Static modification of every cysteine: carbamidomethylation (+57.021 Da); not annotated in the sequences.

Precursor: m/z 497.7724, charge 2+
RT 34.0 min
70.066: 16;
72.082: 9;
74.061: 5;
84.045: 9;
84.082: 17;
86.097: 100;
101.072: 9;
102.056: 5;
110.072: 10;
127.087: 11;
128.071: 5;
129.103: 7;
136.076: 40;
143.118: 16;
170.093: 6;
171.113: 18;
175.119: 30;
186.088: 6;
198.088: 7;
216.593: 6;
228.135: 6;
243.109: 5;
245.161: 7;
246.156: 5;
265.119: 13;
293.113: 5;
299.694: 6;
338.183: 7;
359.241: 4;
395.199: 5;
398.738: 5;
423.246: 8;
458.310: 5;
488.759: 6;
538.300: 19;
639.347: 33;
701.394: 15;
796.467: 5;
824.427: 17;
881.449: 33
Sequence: LGGQTSLYR, 99%
Modified residues: none | Monoisotopic mass: 993.5243 Da | Explained intensity: 65% | Bonds covered: 7 of 8 | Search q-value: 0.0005 | Measured neutral mass: 993.530 Da | Residues the ladder does not order: S6-L7
Peak identities: {"175.119": "y1", "338.183": "y2", "538.300": "y4", "639.347": "y5", "824.427": "y7", "881.449": "y8", "171.113": "b2", "228.135": "b3", "143.118": "a2", "186.088": "internal GQ", "243.109": "internal GGQ", "74.061": "Imm-T", "84.045": "Imm-Q-NH3", "86.097": "Imm-L/I", "101.072": "Imm-Q", "136.076": "Imm-Y"}

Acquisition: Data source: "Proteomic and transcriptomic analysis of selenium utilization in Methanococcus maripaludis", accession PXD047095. organism=Methanococcus maripaludis. Sample conditions: strain: JJ (DSM 2067); genome: CP026606; material: cells; medium: McSe medium. The enzyme used for digestion was trypsin. Instrument and fragmentation method: Q Exactive, HCD.